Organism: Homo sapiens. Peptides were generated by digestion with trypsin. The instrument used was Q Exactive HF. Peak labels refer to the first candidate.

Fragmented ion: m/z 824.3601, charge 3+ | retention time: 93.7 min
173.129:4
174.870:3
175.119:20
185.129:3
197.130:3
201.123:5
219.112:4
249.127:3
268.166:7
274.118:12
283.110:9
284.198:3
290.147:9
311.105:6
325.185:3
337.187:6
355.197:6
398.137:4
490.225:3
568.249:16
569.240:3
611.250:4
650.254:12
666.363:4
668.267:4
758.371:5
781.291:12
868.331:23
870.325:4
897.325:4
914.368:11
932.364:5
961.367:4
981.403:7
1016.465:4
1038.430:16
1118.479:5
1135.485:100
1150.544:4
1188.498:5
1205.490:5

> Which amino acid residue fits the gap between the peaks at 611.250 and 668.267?
The spacing of 57.017 matches glycine (G), whose residue mass is 57.021.

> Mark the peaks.
175.119 y_1, 290.147 y_2, 490.225 y_4, 650.254 y_5, 781.291 y_6, 868.331 y_7, 981.403 y_8, 1038.430 y_9, 1135.485 y_10, 568.249 y_10++, 311.105 b_2, 398.137 b_3, 611.250 b_5, 668.267 b_6, 932.364 b_8, 914.368 b_8-H2O, 1118.479 b_10-H2O, 1205.490 b_11-H2O, 283.110 a_2, 173.129 internal SL-CO, 201.123 internal SL, 268.166 internal LPG, 355.197 internal GSLP

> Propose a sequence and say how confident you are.
M[Oxidation]YSVNGYTFGSLPGLSMC[Carbamidomethyl]AEDR (0.99)

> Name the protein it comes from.
Ceruloplasmin (CP, P00450), residues 259 to 280.

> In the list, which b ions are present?
b2, b3, b5, b6 and b8.

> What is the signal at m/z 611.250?
What appears at m/z 611.250 is b_5, namely the first 5 residues (MYSVN), charge 1+.